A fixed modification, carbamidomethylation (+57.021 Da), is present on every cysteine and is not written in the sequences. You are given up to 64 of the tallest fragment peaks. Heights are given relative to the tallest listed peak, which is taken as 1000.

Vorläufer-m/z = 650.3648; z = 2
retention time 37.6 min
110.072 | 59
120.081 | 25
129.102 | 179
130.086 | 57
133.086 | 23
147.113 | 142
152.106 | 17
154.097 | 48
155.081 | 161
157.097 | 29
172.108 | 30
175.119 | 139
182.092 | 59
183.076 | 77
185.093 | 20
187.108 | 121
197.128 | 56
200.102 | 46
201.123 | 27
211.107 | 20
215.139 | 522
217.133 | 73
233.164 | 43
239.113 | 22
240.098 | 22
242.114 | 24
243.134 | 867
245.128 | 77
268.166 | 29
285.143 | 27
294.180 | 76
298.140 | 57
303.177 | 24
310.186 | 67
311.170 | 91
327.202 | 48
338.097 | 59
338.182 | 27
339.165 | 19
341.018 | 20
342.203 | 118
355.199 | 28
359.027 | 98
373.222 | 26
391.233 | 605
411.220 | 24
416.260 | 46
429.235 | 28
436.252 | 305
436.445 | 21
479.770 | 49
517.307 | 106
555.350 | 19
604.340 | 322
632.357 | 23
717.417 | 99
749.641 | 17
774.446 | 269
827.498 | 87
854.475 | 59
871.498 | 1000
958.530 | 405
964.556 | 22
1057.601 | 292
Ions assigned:
y8	871.498
b2	243.134
a2	215.139
y9	958.530
y5	604.340
y8++	436.252
y10	1057.601
y7	774.446
internal-PG	155.081
y1	175.119
internal-VS	187.108
b3	342.203
y4	517.307
y6	717.417
y8-NH3	854.475
y9++	479.770
y3	416.260
internal-PGL	268.166
internal-SP-CO	157.097
b4	429.235
internal-SPGL	355.199
internal-LS	201.123
internal-SPG	242.114
b4-H2O	411.220
y2	303.177
internal-SP	185.093
Suggested sequence: LEVSPGLSTLQR [99%]
Chemical formula: C56H98N16O19
Monoisotopic mass: 1298.7194 Da
Precursor mass error: -3.4 ppm
Explained intensity: 67%
Cleavages seen: 10 of 11
Species: Homo sapiens
Neutral mass: 1298.715 Da
Order not shown by the fragments: L1-E2

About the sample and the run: The origin of the sample is Homo sapiens. Fragmentation technique: HCD.